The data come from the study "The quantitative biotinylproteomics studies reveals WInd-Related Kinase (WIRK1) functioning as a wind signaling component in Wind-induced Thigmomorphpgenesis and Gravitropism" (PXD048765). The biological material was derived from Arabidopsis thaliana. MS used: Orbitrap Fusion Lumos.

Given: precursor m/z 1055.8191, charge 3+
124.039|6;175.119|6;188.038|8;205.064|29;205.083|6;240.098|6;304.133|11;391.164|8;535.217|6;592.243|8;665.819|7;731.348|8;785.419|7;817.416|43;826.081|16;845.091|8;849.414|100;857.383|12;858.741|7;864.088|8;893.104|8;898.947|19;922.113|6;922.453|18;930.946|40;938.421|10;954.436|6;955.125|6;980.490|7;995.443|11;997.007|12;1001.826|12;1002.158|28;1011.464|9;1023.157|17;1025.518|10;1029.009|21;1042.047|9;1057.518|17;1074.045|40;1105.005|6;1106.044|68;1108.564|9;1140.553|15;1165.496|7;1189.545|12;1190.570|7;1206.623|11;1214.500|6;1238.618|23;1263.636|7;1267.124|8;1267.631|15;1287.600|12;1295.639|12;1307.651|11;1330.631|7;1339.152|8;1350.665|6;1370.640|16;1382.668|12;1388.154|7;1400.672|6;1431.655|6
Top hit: GM(ox)VSSGGPVS(ph)PGPVYPGGRPGAGGLM(ox)PGM(ox)PGTR [0.99]
Calculated mass: 3164.4243 Da
Error: +3.5 ppm
Share of listed intensity explained: 73%
Backbone bonds with an ion: 16 of 32
Order taken from the database: G1-M2, S5-G6, P8-V9, P16-R19, P20-G21, A22-M26, P27-T32
Identified fragments:
- 175.119: y1
- 205.064: b2
- 304.133: b3
- 391.164: b4
- 535.217: b6
- 592.243: b7
- 665.819: y14^2+
- 731.348: y7
- 817.416: y18-64^2+
- 849.414: y18^2+
- 857.383: b10-98
- 898.947: y19-64^2+
- 930.946: y19^2+
- 954.436: b11-98
- 980.490: y20^2+
- 995.443: b21^2+
- 997.007: y21-64^2+
- 1011.464: b12-98
- 1023.157: precursor-98^3+
- 1025.518: y22-64^2+
- 1029.009: y21^2+
- 1057.518: y22^2+
- 1074.045: y23-64^2+
- 1106.044: y23^2+
- 1140.553: y24-98^2+
- 1189.545: y24^2+
- 1238.618: y26-98^2+
- 1267.124: y27-98^2+
- 1267.631: y27-98^2+ isotope
- 1287.600: y26^2+
- 1295.639: y28-98^2+
- 1330.631: y14
- 1339.152: y29-98^2+
- 1370.640: b15-98
- 1382.668: y30-98^2+
- 1388.154: y29^2+
- 1431.655: y30^2+